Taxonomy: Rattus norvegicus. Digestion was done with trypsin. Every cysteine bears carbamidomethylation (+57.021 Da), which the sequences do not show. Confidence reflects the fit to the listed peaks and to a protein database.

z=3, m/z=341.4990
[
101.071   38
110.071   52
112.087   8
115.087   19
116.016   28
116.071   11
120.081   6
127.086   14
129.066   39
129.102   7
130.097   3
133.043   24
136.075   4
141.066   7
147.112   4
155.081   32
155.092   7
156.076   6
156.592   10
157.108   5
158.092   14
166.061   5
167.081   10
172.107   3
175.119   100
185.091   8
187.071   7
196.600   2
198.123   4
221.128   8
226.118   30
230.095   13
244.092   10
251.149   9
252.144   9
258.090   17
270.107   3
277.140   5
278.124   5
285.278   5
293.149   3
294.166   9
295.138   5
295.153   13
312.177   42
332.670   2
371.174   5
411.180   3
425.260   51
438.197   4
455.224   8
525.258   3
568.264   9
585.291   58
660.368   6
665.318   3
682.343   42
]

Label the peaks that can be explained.
  175.119 y(1)
  312.177 y(2)
  156.592 y(2) 2+
  425.260 y(3)
  585.291 y(4)
  293.149 y(4) 2+
  682.343 y(5)
  155.081 b(2)
  226.118 b(3)
  438.197 b(5)
  157.108 y(1)-H2O
  158.092 y(1)-NH3
  294.166 y(2)-H2O
  295.153 y(2)-NH3
  568.264 y(4)-NH3
  665.318 y(5)-NH3
  127.086 a(2)
  198.123 a(3)
  101.071 int. GA-CO
  129.066 int. GA
  187.071 int. AD
  230.095 int. PC-CO
  244.092 int. GAD
  251.149 int. LH
  258.090 int. PC
  371.174 int. PCL
  411.180 int. CLH
  110.071 H immonium
  112.087 R-NH3 immonium
  133.043 C(cam) immonium

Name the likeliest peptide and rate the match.
PGADPCLHR (0.99)